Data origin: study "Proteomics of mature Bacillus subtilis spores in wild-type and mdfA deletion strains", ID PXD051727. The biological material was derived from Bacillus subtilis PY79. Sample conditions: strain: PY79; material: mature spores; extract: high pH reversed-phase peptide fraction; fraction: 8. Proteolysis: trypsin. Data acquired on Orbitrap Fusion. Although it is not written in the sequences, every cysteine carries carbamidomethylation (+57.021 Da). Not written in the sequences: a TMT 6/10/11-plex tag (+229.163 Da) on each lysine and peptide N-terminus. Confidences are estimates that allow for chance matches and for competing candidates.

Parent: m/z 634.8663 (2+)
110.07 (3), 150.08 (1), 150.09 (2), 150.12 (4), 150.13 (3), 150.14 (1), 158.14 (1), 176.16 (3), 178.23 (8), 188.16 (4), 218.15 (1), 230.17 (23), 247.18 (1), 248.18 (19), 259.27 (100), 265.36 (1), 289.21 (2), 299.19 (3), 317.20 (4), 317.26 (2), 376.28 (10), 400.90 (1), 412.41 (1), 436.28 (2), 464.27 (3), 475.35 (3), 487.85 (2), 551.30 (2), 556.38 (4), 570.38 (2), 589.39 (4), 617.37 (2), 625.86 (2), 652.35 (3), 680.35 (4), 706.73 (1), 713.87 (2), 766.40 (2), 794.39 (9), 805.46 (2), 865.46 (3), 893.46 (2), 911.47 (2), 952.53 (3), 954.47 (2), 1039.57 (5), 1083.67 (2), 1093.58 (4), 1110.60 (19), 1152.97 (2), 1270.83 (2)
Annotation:
376.28: y1
475.35: y2
589.39: y3
805.46: y5
952.53: y6
317.20: b1
464.27: b2
551.30: b3
680.35: b4
794.39: b5
893.46: b6
289.21: a1
436.28: a2
652.35: a4
766.40: a5
865.46: a6
625.86: precursor-18(2+)
230.17: intact tag
Candidate sequences:
1. SFSENVK, 0.99
Formula: C51[13C]8H95N11[15N]2O17; Monoisotopic mass: 1267.7178 Da; Mass error: +0.2 ppm; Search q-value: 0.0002